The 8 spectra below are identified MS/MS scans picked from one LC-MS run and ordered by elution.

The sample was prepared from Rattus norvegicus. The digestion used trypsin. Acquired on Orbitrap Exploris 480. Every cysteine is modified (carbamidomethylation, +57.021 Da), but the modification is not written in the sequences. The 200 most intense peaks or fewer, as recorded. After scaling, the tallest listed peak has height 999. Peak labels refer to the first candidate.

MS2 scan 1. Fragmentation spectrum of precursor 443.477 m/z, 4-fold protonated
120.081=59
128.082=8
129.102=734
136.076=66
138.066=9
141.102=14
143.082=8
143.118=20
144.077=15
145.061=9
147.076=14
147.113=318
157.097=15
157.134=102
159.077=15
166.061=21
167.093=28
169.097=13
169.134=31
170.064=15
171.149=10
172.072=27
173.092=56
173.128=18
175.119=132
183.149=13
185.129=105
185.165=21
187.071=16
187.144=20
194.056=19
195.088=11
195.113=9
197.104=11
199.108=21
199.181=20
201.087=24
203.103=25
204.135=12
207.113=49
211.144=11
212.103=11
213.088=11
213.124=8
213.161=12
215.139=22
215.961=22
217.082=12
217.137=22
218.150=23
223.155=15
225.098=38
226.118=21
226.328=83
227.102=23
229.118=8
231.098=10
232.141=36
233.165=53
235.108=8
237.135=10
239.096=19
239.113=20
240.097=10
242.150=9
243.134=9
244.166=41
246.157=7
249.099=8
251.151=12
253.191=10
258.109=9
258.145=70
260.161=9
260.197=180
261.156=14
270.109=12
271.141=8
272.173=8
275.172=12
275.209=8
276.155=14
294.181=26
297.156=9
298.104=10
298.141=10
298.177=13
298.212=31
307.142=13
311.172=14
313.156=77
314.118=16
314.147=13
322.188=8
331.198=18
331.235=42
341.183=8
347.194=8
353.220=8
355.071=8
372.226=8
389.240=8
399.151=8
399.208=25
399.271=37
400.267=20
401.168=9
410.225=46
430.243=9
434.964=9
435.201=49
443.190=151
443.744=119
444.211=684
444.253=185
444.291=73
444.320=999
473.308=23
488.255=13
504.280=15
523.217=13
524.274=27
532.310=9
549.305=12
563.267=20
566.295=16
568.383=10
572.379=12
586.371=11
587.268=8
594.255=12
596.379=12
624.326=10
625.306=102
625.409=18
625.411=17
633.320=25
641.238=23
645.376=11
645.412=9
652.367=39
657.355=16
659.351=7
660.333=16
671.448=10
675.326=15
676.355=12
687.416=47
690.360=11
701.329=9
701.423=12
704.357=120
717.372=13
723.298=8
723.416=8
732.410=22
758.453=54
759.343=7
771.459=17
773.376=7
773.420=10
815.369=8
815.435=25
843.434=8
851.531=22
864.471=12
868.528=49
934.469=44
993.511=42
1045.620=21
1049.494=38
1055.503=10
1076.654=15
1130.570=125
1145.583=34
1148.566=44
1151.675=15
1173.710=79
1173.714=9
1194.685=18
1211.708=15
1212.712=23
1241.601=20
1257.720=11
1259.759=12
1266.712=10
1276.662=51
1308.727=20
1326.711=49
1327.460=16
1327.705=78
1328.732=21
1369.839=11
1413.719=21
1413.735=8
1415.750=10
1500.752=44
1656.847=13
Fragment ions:
| m/z | ion |
|---|---|
| 175.119 | y1 +R |
| 645.376 | y6 |
| 732.410 | y7 +S |
| 410.225 | y8²⁺ +S |
| 934.469 | y9 +D |
| 1049.494 | y10 +D |
| 1148.566 | y11 +V |
| 1276.662 | y12 +K |
| 1413.719 | y13 +H |
| 1500.752 | y14 +S |
| 1656.847 | y16 +GV |
| 172.072 | b2 +NG |
| 271.141 | b3 +V |
| 239.113 | b5-H2O²⁺ |
| 144.077 | a2 |
Ranked matches:
1. NGVSHKVDDSSGSIGRR 90%
Bond coverage: 12 of 16
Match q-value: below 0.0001
From protein: Glycine--tRNA ligase (Gars1, Q5I0G4)
Location: 630-646

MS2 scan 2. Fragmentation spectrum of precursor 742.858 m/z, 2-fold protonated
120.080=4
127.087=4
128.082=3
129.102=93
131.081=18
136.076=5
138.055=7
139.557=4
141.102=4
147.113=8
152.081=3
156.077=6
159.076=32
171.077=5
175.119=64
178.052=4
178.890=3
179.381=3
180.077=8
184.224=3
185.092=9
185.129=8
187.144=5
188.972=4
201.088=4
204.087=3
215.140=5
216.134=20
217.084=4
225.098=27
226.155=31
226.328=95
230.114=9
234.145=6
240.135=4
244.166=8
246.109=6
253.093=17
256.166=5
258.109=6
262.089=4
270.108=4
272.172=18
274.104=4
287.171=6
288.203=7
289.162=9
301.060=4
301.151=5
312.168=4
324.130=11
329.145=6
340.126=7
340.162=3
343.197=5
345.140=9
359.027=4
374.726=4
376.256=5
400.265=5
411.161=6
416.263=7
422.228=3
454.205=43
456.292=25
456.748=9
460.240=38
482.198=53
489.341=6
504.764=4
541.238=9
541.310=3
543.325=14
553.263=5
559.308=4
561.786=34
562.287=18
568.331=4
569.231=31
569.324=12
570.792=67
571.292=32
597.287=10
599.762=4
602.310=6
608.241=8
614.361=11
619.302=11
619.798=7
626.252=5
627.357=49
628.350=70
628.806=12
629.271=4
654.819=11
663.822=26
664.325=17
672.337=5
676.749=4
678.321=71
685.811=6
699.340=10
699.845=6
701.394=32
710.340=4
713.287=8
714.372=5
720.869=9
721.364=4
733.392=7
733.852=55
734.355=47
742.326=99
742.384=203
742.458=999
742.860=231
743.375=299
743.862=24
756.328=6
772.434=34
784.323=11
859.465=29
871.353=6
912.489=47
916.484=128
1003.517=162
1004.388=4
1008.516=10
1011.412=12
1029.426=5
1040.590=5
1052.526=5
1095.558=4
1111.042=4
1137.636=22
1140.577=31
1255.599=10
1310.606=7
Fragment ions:
| m/z | ion |
|---|---|
| 175.119 | y1 +R |
| 288.203 | y2 +L |
| 456.292 | y4 +PA |
| 543.325 | y5 +S |
| 614.361 | y6 +A |
| 701.394 | y7 +S |
| 772.434 | y8 +A |
| 859.465 | y9 +S |
| 916.484 | y10 +G |
| 1003.517 | y11 +S |
| 1140.577 | y12 +H |
| 570.792 | y12²⁺ |
| 1255.599 | y13 +D |
| 663.822 | y14²⁺ +A |
| 699.340 | y15²⁺ +A |
| 159.076 | b2 +SA |
| 230.114 | b3 +A |
| 345.140 | b4 +D |
| 482.198 | b5 +H |
| 569.231 | b6 +S |
| 626.252 | b7 +G |
| 713.287 | b8 +S |
| 784.323 | b9 +A |
| 871.353 | b10 +S |
| 1029.426 | b12 +AS |
| 1310.606 | b15 +PAL |
| 561.786 | y12-H2O²⁺ |
| 619.302 | y13-H2O²⁺ |
| 654.819 | y14-H2O²⁺ |
| 608.241 | b7-H2O |
| 1011.412 | b12-H2O |
| 131.081 | a2 |
| 454.205 | a5 |
| 541.238 | a6 |
| 756.328 | a9 |
| 733.852 | parent-H2O²⁺ |
| 742.860 | parent²⁺ |
| 185.092 | int SP |
| 185.129 | int AL |
| 225.098 | int HS |
| 246.109 | int SAS |
| 253.093 | int DH |
| 258.109 | int AAD |
| 324.130 | int ADH |
| 340.126 | int DHS |
| 411.161 | int ADHS |
| 562.287 | y12-H2O²⁺ 13C |
| 571.292 | y12²⁺ 13C |
| 664.325 | y14²⁺ 13C |
| 699.845 | y15²⁺ 13C |
| 734.355 | parent-H2O²⁺ 13C |
Ranked matches:
1. SAADHSGSASASPALR 99%
Bond coverage: 14 of 15
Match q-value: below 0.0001
From protein: WD repeat-containing protein 7 (Wdr7, Q9ERH3)
Location: 958-973

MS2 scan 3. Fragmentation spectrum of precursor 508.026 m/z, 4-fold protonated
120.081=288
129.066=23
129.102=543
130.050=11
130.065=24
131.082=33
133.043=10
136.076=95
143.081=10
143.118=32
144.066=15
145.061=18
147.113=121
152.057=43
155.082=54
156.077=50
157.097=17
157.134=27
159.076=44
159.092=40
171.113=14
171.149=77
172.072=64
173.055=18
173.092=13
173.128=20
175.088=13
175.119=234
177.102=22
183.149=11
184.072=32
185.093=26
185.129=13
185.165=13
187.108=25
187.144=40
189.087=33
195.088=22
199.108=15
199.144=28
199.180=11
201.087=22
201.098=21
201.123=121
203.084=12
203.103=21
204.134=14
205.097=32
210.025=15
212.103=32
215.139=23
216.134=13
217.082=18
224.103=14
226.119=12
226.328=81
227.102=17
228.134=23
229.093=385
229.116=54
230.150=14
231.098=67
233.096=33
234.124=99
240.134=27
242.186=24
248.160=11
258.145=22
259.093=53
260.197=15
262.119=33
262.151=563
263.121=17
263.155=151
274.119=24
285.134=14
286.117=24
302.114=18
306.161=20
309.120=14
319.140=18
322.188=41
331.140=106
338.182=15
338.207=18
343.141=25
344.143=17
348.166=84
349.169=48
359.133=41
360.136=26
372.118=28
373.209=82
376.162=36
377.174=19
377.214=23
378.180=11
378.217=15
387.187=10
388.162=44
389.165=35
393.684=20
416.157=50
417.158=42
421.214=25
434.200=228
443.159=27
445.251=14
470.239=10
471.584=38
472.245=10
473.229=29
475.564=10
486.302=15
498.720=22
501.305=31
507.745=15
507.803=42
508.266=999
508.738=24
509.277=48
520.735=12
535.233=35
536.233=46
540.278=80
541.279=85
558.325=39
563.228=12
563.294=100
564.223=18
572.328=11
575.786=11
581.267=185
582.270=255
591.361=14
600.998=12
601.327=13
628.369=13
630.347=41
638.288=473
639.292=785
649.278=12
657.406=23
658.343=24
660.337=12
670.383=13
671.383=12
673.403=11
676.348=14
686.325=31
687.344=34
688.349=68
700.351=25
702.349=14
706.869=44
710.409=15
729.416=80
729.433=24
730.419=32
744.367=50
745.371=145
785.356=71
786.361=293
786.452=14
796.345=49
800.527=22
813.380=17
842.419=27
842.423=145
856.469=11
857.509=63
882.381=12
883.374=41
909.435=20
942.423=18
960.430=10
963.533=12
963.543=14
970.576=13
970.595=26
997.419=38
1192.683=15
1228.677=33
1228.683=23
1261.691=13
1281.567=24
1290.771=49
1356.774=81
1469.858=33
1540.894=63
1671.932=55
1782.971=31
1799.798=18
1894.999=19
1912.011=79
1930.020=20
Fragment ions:
| m/z | ion |
|---|---|
| 147.113 | y1 +K |
| 373.209 | y3 +PE |
| 187.108 | y3²⁺ |
| 501.305 | y4 +K |
| 630.347 | y5 +E |
| 729.416 | y6 +V |
| 857.509 | y7 +K |
| 970.595 | y8 +I |
| 1228.677 | y10 +EE |
| 1356.774 | y11 +K |
| 1469.858 | y12 +I |
| 1540.894 | y13 +A |
| 1671.932 | y14 +M |
| 600.998 | y15³⁺ +E |
| 1930.020 | y16 +E |
| 229.116 | b2 +VE |
| 129.102 | y1-H2O |
| 258.145 | y2-H2O |
| 670.383 | y11-NH3²⁺ |
| 1782.971 | y15-H2O |
| 1912.011 | y16-H2O |
| 201.123 | a2 |
| 730.419 | y6 13C |
Ranked matches:
1. VEEMAIKEEIKVEKPEK 90%
Bond coverage: 14 of 16
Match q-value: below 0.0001
From protein: Neurofilament medium polypeptide (Nefm, P12839)
Location: 585-601
Likely co-fragmented peptide: GGNFGFGDSR (2+), giving y1 175.119, b3 229.093, y2 262.151, b4 376.162, y4 434.200, y5 581.267, y6 638.288, y7 785.356

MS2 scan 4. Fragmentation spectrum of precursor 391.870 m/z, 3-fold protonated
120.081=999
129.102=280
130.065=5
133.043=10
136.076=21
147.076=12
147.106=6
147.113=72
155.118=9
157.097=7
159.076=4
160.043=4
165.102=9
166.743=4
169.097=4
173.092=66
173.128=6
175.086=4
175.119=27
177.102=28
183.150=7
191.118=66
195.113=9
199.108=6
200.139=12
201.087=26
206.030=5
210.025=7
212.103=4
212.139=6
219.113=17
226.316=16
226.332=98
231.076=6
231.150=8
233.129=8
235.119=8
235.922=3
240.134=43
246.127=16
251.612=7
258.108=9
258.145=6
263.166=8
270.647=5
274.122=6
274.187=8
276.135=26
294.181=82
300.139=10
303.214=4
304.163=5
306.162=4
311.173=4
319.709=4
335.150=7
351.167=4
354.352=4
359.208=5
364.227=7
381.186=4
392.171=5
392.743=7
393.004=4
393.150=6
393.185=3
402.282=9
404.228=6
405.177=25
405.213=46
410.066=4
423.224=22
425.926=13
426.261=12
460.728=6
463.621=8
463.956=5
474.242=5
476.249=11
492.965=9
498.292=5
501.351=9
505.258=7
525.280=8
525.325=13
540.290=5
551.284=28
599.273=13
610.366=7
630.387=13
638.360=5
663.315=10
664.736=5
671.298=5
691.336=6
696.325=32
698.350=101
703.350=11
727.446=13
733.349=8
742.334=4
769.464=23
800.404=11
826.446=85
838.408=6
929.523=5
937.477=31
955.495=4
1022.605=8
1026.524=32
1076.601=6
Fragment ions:
| m/z | ion |
|---|---|
| 147.113 | y1 +K |
| 294.181 | y2 +F |
| 423.224 | y3 +E |
| 551.284 | y4 +Q |
| 698.350 | y5 +F |
| 826.446 | y6 +K |
| 955.495 | y7 +E |
| 1026.524 | y8 +A |
| 219.113 | b2 +FA |
| 476.249 | b4 +EK |
| 129.102 | y1-H2O |
| 405.213 | y3-H2O |
| 937.477 | y7-H2O |
| 505.258 | y8-NH3²⁺ |
| 191.118 | a2 |
| 173.092 | int AE-CO |
| 201.087 | int AE |
| 258.108 | int QE |
| 276.135 | int FQ |
| 404.228 | int KFQ |
| 405.177 | int FQE |
| 120.081 | immonium F |
Ranked matches:
1. FAEKFQEFK 99%
Bond coverage: 8 of 8
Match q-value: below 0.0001
From protein: Homer protein homolog 1 (Homer1, Q9Z214)
Location: 99-107
Likely co-fragmented peptide: VGTPHFMAPEVVKR (4+), giving b2 157.097, y1 175.119, b3 258.145, y2 303.214, y3 402.282, y4 501.351, y6 727.446, y8 929.523

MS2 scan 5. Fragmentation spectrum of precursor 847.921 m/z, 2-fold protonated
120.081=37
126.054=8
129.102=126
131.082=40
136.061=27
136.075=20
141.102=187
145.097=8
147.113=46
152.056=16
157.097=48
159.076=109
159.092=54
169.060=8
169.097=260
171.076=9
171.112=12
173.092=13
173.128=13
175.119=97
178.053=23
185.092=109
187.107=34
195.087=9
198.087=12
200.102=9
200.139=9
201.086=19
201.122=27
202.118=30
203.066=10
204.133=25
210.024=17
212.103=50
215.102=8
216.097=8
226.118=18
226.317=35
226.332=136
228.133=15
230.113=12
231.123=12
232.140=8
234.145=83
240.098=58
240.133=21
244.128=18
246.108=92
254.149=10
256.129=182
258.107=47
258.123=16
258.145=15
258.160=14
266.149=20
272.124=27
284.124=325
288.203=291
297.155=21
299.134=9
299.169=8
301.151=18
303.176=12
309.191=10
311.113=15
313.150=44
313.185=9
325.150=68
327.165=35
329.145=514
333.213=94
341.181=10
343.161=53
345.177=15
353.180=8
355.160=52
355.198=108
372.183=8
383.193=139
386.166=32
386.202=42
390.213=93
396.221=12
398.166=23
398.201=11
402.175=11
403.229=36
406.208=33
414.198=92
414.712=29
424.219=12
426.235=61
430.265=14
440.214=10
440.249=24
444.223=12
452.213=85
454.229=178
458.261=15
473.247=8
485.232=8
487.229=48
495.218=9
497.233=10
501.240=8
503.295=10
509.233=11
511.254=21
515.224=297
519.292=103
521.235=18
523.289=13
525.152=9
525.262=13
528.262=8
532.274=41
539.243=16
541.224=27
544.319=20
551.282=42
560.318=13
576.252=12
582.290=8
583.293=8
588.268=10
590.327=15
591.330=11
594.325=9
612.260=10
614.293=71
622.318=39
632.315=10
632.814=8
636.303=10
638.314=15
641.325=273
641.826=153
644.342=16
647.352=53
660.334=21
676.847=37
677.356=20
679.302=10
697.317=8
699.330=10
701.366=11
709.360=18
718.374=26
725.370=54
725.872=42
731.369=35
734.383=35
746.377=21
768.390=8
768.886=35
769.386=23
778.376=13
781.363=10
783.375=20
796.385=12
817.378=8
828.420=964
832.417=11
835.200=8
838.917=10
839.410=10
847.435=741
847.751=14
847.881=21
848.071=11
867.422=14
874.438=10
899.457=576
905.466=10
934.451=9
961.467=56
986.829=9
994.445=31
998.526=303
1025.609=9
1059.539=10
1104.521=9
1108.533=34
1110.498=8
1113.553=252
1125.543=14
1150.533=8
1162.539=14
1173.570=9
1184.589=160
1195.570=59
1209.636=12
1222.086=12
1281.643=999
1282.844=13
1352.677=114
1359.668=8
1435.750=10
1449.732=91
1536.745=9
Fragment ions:
| m/z | ion |
|---|---|
| 175.119 | y1 +R |
| 288.203 | y2 +L |
| 403.229 | y3 +D |
| 532.274 | y4 +E |
| 660.334 | y5 +Q |
| 731.369 | y6 +A |
| 828.420 | y7 +P |
| 899.457 | y8 +A |
| 998.526 | y9 +V |
| 1113.553 | y10 +D |
| 1184.589 | y11 +A |
| 1281.643 | y12 +P |
| 641.325 | y12²⁺ |
| 1352.677 | y13 +A |
| 676.847 | y13²⁺ |
| 1449.732 | y14 +P |
| 725.370 | y14²⁺ |
| 768.886 | y15²⁺ +S |
| 159.076 | b2 +SA |
| 246.108 | b3 +S |
| 343.161 | b4 +P |
| 414.198 | b5 +A |
| 511.254 | b6 +P |
| 582.290 | b7 +A |
| 697.317 | b8 +D |
| 796.385 | b9 +V |
| 867.422 | b10 +A |
| 386.202 | y3-NH3 |
| 632.315 | y12-H2O²⁺ |
| 325.150 | b4-H2O |
| 679.302 | b8-H2O |
| 778.376 | b9-H2O |
| 131.082 | a2 |
| 768.390 | a9 |
| 838.917 | parent-H2O²⁺ |
| 141.102 | int PA-CO |
| 157.097 | int SP-CO |
| 169.097 | int PA |
| 171.112 | int VA |
| 185.092 | int SP |
| 187.107 | int DV-CO |
| 200.102 | int AQ |
| 215.102 | int DV |
| 230.113 | int QE-CO |
| 240.098 | int QE-H2O |
| 240.133 | int APA |
| 256.129 | int ASP |
| 258.107 | int QE |
| 266.149 | int PAP |
| 284.124 | int PAD |
| 297.155 | int PAQ |
| 327.165 | int ASPA |
| 329.145 | int AQE |
| 353.180 | int SPAP |
| 355.160 | int APAD |
| 383.193 | int PADV |
| 452.213 | int PAPAD |
| 454.229 | int PADVA |
| 541.224 | int PAQED |
| 551.282 | int PAPADV |
| 632.814 | y12-H2O²⁺ 13C |
| 641.826 | y12²⁺ 13C |
| 725.872 | y14²⁺ 13C |
| 769.386 | y15²⁺ 13C |
Ranked matches:
1. SASPAPADVAPAQEDLR 99%
Bond coverage: 15 of 16
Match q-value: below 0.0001

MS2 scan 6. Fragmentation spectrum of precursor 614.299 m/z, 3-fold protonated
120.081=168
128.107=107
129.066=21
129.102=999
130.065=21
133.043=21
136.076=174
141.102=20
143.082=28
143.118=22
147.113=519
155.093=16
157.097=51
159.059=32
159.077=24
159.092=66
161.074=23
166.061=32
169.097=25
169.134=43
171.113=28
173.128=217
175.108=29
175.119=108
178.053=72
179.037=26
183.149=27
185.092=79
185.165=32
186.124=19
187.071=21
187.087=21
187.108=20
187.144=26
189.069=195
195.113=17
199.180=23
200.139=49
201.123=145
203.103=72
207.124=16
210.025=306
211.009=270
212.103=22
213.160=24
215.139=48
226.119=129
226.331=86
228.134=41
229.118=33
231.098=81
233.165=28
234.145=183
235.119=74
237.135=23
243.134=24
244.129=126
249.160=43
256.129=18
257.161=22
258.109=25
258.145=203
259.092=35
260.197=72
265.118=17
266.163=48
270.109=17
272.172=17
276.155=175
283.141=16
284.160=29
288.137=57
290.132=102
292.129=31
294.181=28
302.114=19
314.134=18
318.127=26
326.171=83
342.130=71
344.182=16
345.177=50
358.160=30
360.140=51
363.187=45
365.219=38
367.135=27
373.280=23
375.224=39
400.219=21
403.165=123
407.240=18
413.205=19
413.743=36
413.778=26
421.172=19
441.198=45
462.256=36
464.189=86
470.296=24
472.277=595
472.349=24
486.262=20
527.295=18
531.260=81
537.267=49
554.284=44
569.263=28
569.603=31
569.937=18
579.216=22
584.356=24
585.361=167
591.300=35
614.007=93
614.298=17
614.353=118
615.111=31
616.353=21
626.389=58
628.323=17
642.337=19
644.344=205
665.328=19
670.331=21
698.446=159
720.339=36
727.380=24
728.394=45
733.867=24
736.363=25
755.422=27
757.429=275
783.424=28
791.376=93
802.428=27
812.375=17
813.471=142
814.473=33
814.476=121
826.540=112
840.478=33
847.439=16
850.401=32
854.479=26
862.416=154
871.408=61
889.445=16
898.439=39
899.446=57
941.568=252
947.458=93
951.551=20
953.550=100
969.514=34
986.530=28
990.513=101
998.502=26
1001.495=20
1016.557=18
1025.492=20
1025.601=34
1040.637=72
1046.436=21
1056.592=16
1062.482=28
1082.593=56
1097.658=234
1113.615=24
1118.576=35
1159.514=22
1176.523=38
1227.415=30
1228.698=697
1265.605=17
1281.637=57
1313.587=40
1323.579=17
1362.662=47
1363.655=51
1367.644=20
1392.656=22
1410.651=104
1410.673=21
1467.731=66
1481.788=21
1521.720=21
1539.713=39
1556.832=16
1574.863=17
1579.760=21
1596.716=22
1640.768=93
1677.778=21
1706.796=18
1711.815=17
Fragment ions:
| m/z | ion |
|---|---|
| 147.113 | y1 +K |
| 234.145 | y2 +S |
| 363.187 | y3 +E |
| 462.256 | y4 +V |
| 591.300 | y5 +E |
| 720.339 | y6 +E |
| 791.376 | y7 +A |
| 862.416 | y8 +A |
| 990.513 | y9 +K |
| 1118.576 | y10 +Q |
| 1281.637 | y11 +Y |
| 1410.673 | y12 +E |
| 1539.713 | y13 +E |
| 1640.768 | y14 +T |
| 871.408 | y15²⁺ +T |
| 201.123 | b2 +VT |
| 129.102 | y1-H2O |
| 345.177 | y3-H2O |
| 1392.656 | y12-H2O |
| 1521.720 | y13-H2O |
| 812.375 | y14-NH3²⁺ |
| 284.160 | b3-H2O |
| 413.205 | b4-H2O |
| 173.128 | a2 |
| 614.298 | parent³⁺ |
| 342.130 | int TEE-H2O |
| 358.160 | int EEV |
| 360.140 | int TEE |
| 400.219 | int KAAE |
| 421.172 | int EYQ |
| 136.076 | immonium Y |
Ranked matches:
1. VTTEEYQKAAEEVESK 99%
Bond coverage: 15 of 15
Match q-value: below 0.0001
Likely co-fragmented peptide: MGVDKIIPVEK (2+), giving b2 189.069, y2 276.155, b3 288.137, y3 375.224, b4 403.165, y4 472.277, b5 531.260, y5 585.361, b6 644.344, y6 698.446, b7 757.429, y7 826.540, b8 854.479, y8 941.568, b9 953.550, y9 1040.637, b10 1082.593, y10 1097.658

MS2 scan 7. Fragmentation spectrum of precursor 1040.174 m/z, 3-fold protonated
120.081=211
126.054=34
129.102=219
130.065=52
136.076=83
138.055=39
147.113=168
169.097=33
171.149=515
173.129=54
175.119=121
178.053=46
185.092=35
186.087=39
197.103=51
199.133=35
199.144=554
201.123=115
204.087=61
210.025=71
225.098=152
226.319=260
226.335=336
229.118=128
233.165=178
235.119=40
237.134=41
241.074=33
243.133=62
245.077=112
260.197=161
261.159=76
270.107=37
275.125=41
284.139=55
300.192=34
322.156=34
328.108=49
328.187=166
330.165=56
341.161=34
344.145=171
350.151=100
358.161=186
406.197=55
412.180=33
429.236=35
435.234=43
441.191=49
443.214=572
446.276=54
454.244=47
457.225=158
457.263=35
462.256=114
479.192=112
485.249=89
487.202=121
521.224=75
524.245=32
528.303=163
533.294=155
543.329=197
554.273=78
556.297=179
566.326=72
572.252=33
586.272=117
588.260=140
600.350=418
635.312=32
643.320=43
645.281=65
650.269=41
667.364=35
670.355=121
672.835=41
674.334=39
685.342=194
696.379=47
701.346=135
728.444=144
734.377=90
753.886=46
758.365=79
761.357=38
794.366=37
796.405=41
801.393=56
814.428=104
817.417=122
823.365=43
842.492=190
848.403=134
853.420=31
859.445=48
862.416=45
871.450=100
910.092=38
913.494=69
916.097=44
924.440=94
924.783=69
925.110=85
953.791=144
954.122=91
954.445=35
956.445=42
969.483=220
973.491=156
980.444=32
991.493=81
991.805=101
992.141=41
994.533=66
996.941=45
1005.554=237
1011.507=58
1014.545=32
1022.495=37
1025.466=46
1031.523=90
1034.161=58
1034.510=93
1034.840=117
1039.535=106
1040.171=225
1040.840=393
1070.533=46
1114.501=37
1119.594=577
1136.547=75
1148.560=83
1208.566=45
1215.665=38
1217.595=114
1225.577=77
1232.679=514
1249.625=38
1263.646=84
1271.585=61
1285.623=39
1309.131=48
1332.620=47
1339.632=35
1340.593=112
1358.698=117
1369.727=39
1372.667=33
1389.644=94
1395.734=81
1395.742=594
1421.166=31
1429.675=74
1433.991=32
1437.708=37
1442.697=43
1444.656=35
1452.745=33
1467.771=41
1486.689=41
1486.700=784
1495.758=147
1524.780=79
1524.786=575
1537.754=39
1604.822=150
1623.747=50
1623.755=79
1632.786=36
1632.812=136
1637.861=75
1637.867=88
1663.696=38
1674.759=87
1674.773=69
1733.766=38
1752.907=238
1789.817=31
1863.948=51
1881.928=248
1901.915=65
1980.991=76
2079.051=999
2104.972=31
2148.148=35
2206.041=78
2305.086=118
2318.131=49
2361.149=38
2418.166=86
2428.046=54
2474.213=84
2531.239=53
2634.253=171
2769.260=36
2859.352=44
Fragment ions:
| m/z | ion |
|---|---|
| 147.113 | y1 +K |
| 462.256 | y4 +SLD |
| 533.294 | y5 +A |
| 670.355 | y6 +H |
| 801.393 | y7 +M |
| 969.483 | y9 +PA |
| 1070.533 | y10 +T |
| 1217.595 | y11 +F |
| 1332.620 | y12 +D |
| 1389.644 | y13 +G |
| 1486.700 | y14 +P |
| 1623.755 | y15 +H |
| 2361.149 | y22 |
| 2474.213 | y23 +L |
| 2634.253 | y24 +C |
| 1429.675 | y26²⁺ +SH |
| 261.159 | b2 +FL |
| 485.249 | b4 +SH |
| 243.133 | b4²⁺ |
| 645.281 | b5 +C |
| 758.365 | b6 +L |
| 871.450 | b7 +L |
| 1495.758 | b13 |
| 1632.812 | b14 +H |
| 1901.915 | b17 +PGD |
| 2318.131 | b21 |
| 1372.667 | b25²⁺ |
| 129.102 | y1-H2O |
| 1309.131 | y24-NH3²⁺ |
| 1421.166 | y26-NH3²⁺ |
| 233.165 | a2 |
| 1467.771 | a13 |
| 1034.161 | parent-H2O³⁺ |
| 1034.510 | parent-NH3³⁺ |
| 1040.171 | parent³⁺ |
| 270.107 | int PGD |
| 120.081 | immonium F |
| 1034.840 | parent-NH3³⁺ 13C |
Ranked matches:
1. FLSHCLLVTLASH[Oxidation]HPGDFTPAMHASLDK 85%
Bond coverage: 18 of 27
Likely co-fragmented peptide: VVEDIEYLNYNKGPWLK (2+), giving b2 199.144, y2 260.197, b3 328.187, b4 443.214, y3 446.276, y4 543.329, b5 556.297, y5 600.350, b6 685.342, y6 728.444, y7 842.492, b7 848.403, y8 1005.554, y9 1119.594, y10 1232.679, y11 1395.742, y12 1524.780, b13 1537.754, y13 1637.867, y15 1881.928, y16 1980.991

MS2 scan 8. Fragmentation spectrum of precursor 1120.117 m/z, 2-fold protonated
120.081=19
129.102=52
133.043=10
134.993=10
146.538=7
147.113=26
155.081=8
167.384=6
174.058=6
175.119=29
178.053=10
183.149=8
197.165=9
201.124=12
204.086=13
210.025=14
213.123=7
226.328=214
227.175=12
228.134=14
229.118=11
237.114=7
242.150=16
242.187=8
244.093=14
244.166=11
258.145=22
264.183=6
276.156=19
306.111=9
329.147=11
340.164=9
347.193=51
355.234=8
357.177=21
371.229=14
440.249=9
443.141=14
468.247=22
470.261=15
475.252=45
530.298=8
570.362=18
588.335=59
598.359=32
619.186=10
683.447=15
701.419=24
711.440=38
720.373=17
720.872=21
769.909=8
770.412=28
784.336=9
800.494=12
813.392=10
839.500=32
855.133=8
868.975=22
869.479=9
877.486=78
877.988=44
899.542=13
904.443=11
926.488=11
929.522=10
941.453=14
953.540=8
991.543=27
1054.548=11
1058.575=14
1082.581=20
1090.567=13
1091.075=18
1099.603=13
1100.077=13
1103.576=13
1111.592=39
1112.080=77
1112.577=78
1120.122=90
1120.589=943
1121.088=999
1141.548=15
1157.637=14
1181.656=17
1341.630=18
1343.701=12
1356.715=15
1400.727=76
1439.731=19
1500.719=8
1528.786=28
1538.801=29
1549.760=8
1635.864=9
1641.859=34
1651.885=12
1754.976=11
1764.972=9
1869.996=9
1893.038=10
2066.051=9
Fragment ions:
| m/z | ion |
|---|---|
| 147.113 | y1 +K |
| 276.156 | y2 +E |
| 347.193 | y3 +A |
| 475.252 | y4 +Q |
| 588.335 | y5 +L |
| 701.419 | y6 +I |
| 800.494 | y7 +V |
| 929.522 | y8 +E |
| 1058.575 | y9 +E |
| 1157.637 | y10 +V |
| 1343.701 | y12 +GE |
| 1400.727 | y13 +G |
| 1528.786 | y14 +Q |
| 1641.859 | y15 +L |
| 1754.976 | y16 +L |
| 242.187 | b2 +KL |
| 371.229 | b3 +E |
| 598.359 | b5 +NL |
| 711.440 | b6 +L |
| 839.500 | b7 +Q |
| 953.540 | b9 +GG |
| 1082.581 | b10 +E |
| 1181.656 | b11 +V |
| 1439.731 | b13 +EE |
| 720.373 | b13²⁺ |
| 1538.801 | b14 +V |
| 769.909 | b14²⁺ |
| 1651.885 | b15 +I |
| 1764.972 | b16 +L |
| 1893.038 | b17 +Q |
| 129.102 | y1-H2O |
| 258.145 | y2-H2O |
| 868.975 | y16-H2O²⁺ |
| 926.488 | y17-NH3²⁺ |
| 468.247 | b4-NH3 |
| 570.362 | a5 |
| 683.447 | a6 |
| 1111.592 | parent-NH3²⁺ |
| 201.124 | int EV-CO |
| 227.175 | int LL |
| 228.134 | int NL |
| 229.118 | int EV |
| 242.150 | int LQ |
| 244.093 | int EN |
| 329.147 | int QAE |
| 355.234 | int LLQ |
| 357.177 | int LEN |
| 470.261 | int LENL |
| 720.872 | b13²⁺ 13C |
| 869.479 | y16-H2O²⁺ 13C |
Ranked matches:
1. KLENLLQGGEVEEVILQAEK 99%
Bond coverage: 18 of 19
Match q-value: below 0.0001